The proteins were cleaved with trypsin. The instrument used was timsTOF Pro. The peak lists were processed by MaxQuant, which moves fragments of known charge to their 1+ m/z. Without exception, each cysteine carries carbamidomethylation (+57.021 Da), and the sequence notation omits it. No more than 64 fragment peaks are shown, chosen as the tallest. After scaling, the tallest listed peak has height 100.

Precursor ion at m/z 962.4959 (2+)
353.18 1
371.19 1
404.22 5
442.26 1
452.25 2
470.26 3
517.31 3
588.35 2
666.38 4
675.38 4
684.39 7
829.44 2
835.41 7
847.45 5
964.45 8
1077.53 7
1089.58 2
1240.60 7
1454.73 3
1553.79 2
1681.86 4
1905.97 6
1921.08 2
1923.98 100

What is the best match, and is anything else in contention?
EIGAVK[hydroxyisobutyryl]YLECSALTQR
Certainty: 0.90

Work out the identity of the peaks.
404.22 y3+
517.31 y4+
588.35 y5+
675.38 y6+
835.41 y7+
964.45 y8+
1077.53 y9+
1240.60 y10+
1454.73 y11+
1553.79 y12+
1681.86 y14+
371.19 b4+
470.26 b5+
684.39 b6+
847.45 b7+
1089.58 b9+
353.18 b4-H2O+
452.25 b5-H2O+
666.38 b6-H2O+
829.44 b7-H2O+
442.26 a5+
1923.98 precursor+

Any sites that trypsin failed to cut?
It has none.

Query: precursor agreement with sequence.
Calculated m/z: 962.4959; error: 0.0 ppm.

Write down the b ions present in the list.
b4, b5, b6, b7 and b9.

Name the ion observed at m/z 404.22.
The identity of the m/z 404.22 peak is y3+: the last 3 residues (TQR), charge 1+.